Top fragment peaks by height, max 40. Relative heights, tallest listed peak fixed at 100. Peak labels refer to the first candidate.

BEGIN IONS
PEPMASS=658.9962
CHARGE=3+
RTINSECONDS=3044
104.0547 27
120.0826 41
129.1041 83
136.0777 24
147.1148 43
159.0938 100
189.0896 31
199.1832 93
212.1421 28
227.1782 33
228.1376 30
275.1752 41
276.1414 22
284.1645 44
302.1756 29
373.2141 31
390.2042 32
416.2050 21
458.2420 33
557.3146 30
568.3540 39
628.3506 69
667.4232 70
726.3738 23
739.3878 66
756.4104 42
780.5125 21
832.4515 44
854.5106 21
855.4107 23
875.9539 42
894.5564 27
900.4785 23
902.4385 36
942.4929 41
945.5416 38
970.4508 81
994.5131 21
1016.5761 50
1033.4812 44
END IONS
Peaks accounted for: imm W = 159.0938, y1-H2O = 129.1041, y6 = 628.3506, y7-NH3 = 739.3878, b9 = 1033.4812, y1 = 147.1148, y7 = 756.4104, y8 = 942.4929, b8 = 902.4385, y4 = 458.2420, y5 = 557.3146, b2-CH4SO = 212.1421, imm M = 104.0547, b2 = 276.1414, b7²⁺ = 416.2050
Rank 1: M(ox)KPETLDAMWQAVSSHK
Confidence in the match: secure
Elemental formula: C85H135N23O27S2 | Theoretical neutral mass: 1973.9339 Da | Explained intensity: 42% | Bonds covered: 9 of 16 | Source protein: M3 family oligoendopeptidase (RAK27_06750, A0AAW9JS55) | Residues: 262-278 | Organism: Carnobacterium maltaromaticum | Measured neutral mass: 1973.967 Da | Residues whose order the peaks leave open: M1-K2, P3-D7, S14-H16

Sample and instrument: Sample details: material: bacterial cells; medium: meat simulation medium; time: exponential growth phase. Digestion enzyme: trypsin. Peptides were fragmented with HCD and the spectra were recorded on Q Exactive HF-X.